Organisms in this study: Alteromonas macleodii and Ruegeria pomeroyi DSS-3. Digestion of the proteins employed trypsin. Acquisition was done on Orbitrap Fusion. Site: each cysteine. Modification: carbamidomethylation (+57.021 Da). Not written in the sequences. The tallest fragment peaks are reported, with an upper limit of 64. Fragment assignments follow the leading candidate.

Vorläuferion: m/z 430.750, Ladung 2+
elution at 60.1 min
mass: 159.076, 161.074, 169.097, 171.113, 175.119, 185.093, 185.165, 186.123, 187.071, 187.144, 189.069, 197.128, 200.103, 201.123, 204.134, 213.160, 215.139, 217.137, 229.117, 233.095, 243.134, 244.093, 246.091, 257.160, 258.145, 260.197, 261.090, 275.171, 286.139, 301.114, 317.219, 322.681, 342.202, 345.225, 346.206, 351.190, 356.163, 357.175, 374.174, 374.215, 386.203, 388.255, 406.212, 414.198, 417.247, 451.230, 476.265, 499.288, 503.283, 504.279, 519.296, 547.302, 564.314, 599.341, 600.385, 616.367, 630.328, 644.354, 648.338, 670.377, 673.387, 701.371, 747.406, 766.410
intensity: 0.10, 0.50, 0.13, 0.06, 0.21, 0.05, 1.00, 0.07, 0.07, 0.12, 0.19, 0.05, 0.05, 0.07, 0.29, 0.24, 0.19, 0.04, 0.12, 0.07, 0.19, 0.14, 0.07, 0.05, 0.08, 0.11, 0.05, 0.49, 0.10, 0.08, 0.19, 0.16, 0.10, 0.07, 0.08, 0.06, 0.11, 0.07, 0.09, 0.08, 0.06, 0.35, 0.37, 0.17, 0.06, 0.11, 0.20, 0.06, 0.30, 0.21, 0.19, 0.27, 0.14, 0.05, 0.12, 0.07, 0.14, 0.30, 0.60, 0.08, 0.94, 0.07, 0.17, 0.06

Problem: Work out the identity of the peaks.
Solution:
mz,ion
204.134,y2 +GK
275.171,y3 +A
406.212,y4 +M
519.296,y5 +I
648.338,y6 +E
747.406,y7 +V
213.160,b2 +LV
342.202,b3 +E
186.123,y2-H2O
257.160,y3-H2O
258.145,y3-NH3
630.328,y6-H2O
185.165,a2
356.163,EIM-H2O internal
374.174,EIM internal

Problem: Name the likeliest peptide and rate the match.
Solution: LVEIMAGK - 0.99
Likely interfering peptide: GMGIDAGLK/2 at m/z 431.23, with b2 189.069, b3 246.091, y2 260.197, y3 317.219, y4 388.255, y5 503.283, y6 616.367, y7 673.387